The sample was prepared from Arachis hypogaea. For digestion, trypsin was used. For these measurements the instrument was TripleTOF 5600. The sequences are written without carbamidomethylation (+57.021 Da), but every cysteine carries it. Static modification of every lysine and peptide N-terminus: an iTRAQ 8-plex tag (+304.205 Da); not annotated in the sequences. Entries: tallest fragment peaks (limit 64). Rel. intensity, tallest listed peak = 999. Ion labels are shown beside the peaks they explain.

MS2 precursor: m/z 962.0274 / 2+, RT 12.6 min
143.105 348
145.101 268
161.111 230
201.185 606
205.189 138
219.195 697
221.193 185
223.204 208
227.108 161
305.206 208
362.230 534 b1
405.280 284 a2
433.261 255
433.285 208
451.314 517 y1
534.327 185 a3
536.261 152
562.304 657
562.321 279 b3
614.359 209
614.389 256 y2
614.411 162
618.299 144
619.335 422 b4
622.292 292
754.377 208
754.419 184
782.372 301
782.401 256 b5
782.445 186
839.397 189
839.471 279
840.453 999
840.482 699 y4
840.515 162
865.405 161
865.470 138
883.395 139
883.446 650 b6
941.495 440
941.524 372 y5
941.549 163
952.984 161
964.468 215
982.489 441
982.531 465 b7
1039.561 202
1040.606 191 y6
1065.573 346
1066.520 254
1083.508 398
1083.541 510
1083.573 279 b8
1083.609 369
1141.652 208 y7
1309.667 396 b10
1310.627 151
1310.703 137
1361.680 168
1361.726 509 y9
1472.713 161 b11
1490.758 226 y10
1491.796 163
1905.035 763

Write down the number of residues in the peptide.
12 residues.

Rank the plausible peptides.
{"GAEGYTVTPEYK": "99%"}

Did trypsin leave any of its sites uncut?
No missed cleavages.